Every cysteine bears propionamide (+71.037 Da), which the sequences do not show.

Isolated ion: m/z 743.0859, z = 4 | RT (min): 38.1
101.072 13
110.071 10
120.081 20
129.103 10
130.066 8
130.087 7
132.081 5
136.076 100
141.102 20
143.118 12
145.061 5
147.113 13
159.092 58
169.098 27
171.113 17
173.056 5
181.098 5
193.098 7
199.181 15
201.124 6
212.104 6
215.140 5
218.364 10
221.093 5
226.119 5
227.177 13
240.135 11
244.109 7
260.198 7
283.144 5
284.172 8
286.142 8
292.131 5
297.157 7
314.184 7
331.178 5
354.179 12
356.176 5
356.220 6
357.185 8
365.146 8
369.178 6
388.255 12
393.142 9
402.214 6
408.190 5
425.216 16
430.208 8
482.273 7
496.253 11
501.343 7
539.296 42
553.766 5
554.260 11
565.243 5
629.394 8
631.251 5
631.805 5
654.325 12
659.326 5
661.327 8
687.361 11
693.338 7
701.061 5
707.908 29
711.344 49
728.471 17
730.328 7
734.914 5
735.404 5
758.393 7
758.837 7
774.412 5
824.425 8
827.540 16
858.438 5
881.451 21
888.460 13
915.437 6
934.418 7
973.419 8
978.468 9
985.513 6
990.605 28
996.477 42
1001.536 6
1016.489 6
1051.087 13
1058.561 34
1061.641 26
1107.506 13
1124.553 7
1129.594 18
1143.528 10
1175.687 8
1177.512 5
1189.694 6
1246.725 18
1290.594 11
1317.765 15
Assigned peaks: 147.11 (y1+) | 284.17 (y2+) | 482.27 (y4+) | 539.30 (y5+) | 654.33 (y6+) | 711.34 (y7+) | 356.18 (y7++) | 824.43 (y8+) | 881.45 (y9+) | 171.11 (b2+) | 129.10 (y1-H2O+) | 130.09 (y1-NH3+) | 693.34 (y7-H2O+) | 978.47 (y10-NH3+) | 553.77 (y11-NH3++) | 143.12 (a2+) | 286.14 (IGN(+0.98) internal) | 565.24 (WSQY internal) | 101.07 (Imm-Q) | 110.07 (Imm-H) | 120.08 (Imm-F) | 136.08 (Imm-Y) | 159.09 (Imm-W)
Peptide call: LGWSQYHDTGFYGNGYQNGIGN(+0.98)GPTHK (fairly high)
Modifications: deamidation on N22
Calculated mass: 2968.3165 Da
Share of listed intensity explained: 36%
Bond coverage: 9 of 26
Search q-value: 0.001
Precursor neutral mass: 2968.314 Da
Stretches of unproven order: L1-G2, W3-N18, P24-T25

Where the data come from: The peptides come from proteins digested with trypsin. MS instrument: Q Exactive.